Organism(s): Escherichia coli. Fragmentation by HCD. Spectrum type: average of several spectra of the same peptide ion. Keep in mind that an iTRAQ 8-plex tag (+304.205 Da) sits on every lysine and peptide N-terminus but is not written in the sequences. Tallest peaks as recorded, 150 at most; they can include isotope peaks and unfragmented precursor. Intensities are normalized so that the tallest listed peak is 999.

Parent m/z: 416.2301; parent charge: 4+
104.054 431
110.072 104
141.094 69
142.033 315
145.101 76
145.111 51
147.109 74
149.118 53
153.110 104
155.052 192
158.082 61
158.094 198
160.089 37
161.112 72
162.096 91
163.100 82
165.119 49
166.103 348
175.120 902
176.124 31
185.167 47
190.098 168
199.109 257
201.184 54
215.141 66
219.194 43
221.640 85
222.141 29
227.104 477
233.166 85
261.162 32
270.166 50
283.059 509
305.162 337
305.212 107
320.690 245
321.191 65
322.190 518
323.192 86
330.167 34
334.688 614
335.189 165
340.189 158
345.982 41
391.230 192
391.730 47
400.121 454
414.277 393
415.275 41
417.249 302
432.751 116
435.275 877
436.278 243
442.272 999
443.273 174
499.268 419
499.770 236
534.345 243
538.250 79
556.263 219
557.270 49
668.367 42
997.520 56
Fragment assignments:
y1 +R: 175.12
y2 +F: 322.19
y3 +I: 435.28
y4 +V: 534.35
b1 +H: 442.27
b1^2: 221.64
b2^2 +P: 270.17
b3 +E: 668.37
b3^2: 334.69
b4^2 +L: 391.23
b6 +TD: 997.52
b6^2: 499.27
y1-17: 158.09
y2-17: 305.16
b2-18^2: 261.16
b5-18^2: 432.75
a1: 414.28
internal-PE-28: 199.11
internal-LT: 215.14
internal-PE: 227.10
internal-LTD: 330.17
internal-PEL: 340.19
internal-PELTD: 556.26
imm M: 104.05
imm H: 110.07
intact tag: 305.21
y1 13C: 176.12
b1^2 13C: 222.14
y2 13C: 323.19
b3^2 13C: 335.19
b4^2 13C: 391.73
a1 13C: 415.28
y3 13C: 436.28
b1 13C: 443.27
b6^2 13C: 499.77
internal-PELTD 13C: 557.27
Proposed peptides: {"HPELTDMVIFR": "99%"}
Calculated monoisotopic mass: 1660.8914 Da | Explained intensity: 71% | From protein: Isocitrate dehydrogenase [NADP] (icd, P08200) | Position in protein: 143-153 | Residues whose order the peaks leave open: T5-D6